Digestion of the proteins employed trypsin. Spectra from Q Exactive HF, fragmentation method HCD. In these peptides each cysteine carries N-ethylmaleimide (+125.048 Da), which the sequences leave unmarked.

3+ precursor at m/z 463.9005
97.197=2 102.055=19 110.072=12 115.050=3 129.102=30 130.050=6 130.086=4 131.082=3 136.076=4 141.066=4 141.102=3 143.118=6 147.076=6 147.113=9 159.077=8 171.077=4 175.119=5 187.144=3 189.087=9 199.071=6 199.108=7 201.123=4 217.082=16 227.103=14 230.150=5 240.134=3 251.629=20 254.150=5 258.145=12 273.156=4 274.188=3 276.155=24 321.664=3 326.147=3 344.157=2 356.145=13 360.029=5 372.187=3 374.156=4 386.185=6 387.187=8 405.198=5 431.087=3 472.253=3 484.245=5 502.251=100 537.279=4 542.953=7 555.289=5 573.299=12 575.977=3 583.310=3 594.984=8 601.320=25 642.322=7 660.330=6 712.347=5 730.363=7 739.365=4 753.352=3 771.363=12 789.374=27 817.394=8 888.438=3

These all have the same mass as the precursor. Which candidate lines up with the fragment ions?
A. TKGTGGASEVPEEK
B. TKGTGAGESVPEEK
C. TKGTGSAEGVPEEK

Answer: A
Matched b and y ions stand at 13 for A, 11 for B and 9 for C.

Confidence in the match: 0.99
Assigned peaks: imm E = 102.055; int GG = 115.050; y1-H2O = 129.102; y1-NH3 = 130.086; int GT-CO = 131.082; int GT-H2O = 141.066; y1 = 147.113; int GT = 159.077; int SE-CO = 189.087; int SE-H2O = 199.071; int PE-CO = 199.108; int SE = 217.082; int PE = 227.103; b2 = 230.150; y4 2+ = 251.629; y2-H2O = 258.145; y2 = 276.155; b8-H2O 2+ = 321.664; int PEE = 356.145; b9-H2O 2+ = 386.185; y3-H2O = 387.187; y3 = 405.198; y4 = 502.251; b7-H2O = 555.289; b7 = 573.299; y5-H2O = 583.310; y5 = 601.320; b8-H2O = 642.322; b8 = 660.330; y6-H2O = 712.347; y6 = 730.363; b9-H2O = 771.363; b9 = 789.374; y7 = 817.394; b10 = 888.438